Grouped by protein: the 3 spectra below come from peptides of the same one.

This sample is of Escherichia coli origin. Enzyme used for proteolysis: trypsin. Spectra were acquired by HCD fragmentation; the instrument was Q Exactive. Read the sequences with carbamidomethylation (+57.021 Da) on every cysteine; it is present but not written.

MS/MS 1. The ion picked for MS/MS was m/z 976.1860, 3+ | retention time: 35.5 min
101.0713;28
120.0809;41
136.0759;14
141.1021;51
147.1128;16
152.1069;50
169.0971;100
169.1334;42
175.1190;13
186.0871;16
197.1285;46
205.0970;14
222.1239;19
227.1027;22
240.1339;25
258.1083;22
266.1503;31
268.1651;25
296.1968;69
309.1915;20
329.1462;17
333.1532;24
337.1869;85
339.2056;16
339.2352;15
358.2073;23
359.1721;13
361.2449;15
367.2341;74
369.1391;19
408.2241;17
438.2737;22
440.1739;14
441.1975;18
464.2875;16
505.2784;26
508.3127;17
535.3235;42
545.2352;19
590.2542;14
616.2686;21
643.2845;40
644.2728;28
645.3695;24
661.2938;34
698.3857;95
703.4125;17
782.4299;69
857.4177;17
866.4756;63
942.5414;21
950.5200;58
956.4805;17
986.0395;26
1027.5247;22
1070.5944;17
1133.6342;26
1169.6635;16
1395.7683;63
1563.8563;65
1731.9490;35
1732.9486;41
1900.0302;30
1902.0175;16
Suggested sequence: FGQGEAAPVVAPAPAPAPEVQTK(cr)HFTLK
Chance of being right: 99%
Peaks accounted for: 101.0713: imm. Q | 120.0809: imm. F | 141.1021: internal AP-CO | 147.1128: y1 | 169.0971: internal AP | 169.1334: internal PV-CO | 186.0871: internal GQ | 197.1285: internal PV | 205.0970: b2 | 227.1027: internal PE | 240.1339: internal AAP | 258.1083: internal GEA | 266.1503: internal PAP | 268.1651: internal APV | 296.1968: internal PVV | 329.1462: internal GEAA | 333.1532: b3 | 337.1869: internal APAP | 339.2056: internal AAPV | 361.2449: y3 | 367.2341: internal APVV | 464.2875: internal PVVAP | 505.2784: internal PAPAPA | 508.3127: y4 | 535.3235: internal PVVAPA | 590.2542: b6 | 643.2845: b7-H2O | 644.2728: b7-NH3 | 645.3695: y5 | 661.2938: b7 | 698.3857: y11^2+ | 782.4299: y13^2+ | 857.4177: b9 | 866.4756: y15^2+ | 942.5414: y7 | 950.5200: y17^2+ | 956.4805: b10 | 986.0395: y18^2+ | 1027.5247: b11 | 1070.5944: y8 | 1133.6342: y21^2+ | 1169.6635: y9 | 1395.7683: y11 | 1563.8563: y13 | 1731.9490: y15 | 1732.9486: y15 M+1 | 1900.0302: y17

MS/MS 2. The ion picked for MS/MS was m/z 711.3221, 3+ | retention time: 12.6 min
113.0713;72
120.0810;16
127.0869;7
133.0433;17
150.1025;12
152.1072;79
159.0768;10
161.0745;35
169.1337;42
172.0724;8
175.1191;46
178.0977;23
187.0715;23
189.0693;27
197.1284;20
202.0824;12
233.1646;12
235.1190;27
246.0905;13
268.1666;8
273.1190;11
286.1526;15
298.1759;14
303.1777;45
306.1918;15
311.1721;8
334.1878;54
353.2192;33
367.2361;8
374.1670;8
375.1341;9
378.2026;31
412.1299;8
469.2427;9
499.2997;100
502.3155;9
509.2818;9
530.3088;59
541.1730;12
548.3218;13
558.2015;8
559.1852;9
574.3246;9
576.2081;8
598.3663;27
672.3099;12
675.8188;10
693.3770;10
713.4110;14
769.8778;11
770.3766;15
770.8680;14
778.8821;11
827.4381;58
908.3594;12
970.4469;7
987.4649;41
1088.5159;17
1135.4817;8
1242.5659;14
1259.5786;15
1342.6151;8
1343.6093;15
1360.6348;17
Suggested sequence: GMGESNPVTGNTCDNVK(cr)QR
Chance of being right: 99%
Peaks accounted for: 133.0433: imm. C(cam) | 159.0768: internal TG | 161.0745: a2 | 169.1337: internal PV-CO | 172.0724: internal GN | 175.1191: y1 | 187.0715: internal GE | 189.0693: b2 | 197.1284: internal PV | 202.0824: internal SN | 246.0905: b3 | 273.1190: internal TGN | 286.1526: y2-NH3 | 298.1759: internal PVT | 303.1777: y2 | 311.1721: internal NPV | 374.1670: internal TGNT | 375.1341: b4 | 469.2427: internal PVTGN | 499.2997: y3 | 558.2015: b6-H2O | 559.1852: b6-NH3 | 576.2081: b6 | 598.3663: y4 | 672.3099: y11-NH3^2+ | 769.8778: y13-H2O^2+ | 770.3766: y13-H2O^2+ M+1 | 778.8821: y13^2+ | 827.4381: y6 | 970.4469: y7-NH3 | 987.4649: y7 | 1088.5159: y8 | 1259.5786: y10 | 1342.6151: y11-H2O | 1343.6093: y11-NH3 | 1360.6348: y11

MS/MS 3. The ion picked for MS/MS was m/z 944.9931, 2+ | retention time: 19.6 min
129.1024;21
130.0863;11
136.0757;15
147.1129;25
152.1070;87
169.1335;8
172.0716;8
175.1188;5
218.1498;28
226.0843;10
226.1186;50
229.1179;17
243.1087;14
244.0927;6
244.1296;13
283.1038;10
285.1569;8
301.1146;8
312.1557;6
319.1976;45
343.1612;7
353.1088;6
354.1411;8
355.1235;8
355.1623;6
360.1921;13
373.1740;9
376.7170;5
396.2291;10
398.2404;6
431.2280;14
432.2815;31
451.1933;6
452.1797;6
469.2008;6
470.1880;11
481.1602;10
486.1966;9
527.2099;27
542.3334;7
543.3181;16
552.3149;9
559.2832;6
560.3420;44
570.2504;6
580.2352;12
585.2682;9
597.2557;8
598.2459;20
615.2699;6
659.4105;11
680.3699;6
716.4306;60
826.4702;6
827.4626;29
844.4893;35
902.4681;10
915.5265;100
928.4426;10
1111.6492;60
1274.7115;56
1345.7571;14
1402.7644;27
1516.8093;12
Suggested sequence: GSVENGAYK(cr)AQGVQLTAK
Chance of being right: 99%
Peaks accounted for: 129.1024: y1-H2O | 130.0863: y1-NH3 | 136.0757: imm. Y | 147.1129: y1 | 172.0716: internal NG | 218.1498: y2 | 226.0843: internal EN-H2O | 226.1186: b3-H2O | 229.1179: internal VE | 243.1087: internal NGA | 244.0927: internal EN | 244.1296: b3 | 283.1038: internal ENG-H2O | 285.1569: internal QGV | 301.1146: internal ENG | 319.1976: y3 | 343.1612: internal VEN | 355.1623: b4-H2O | 360.1921: internal YK(cr) | 373.1740: b4 | 398.2404: internal GVQL | 431.2280: internal AYK(cr) | 432.2815: y4 | 469.2008: b5-H2O | 470.1880: b5-NH3 | 527.2099: b6-NH3 | 542.3334: y5-H2O | 543.3181: y5-NH3 | 560.3420: y5 | 598.2459: b7-NH3 | 615.2699: b7 | 659.4105: y6 | 716.4306: y7 | 827.4626: y8-NH3 | 844.4893: y8 | 915.5265: y9 | 1111.6492: y10 | 1274.7115: y11 | 1345.7571: y12 | 1402.7644: y13 | 1516.8093: y14

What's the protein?
Outer membrane protein A (ompA, P0A911).

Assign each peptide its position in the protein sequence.
GSVENGAYKAQGVQLTAK (86-103), FGQGEAAPVVAPAPAPAPEVQTKHFTLK (191-218), GMGESNPVTGNTCDNVKQR (299-317).

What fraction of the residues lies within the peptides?
Covered residues: 65/346 (19%).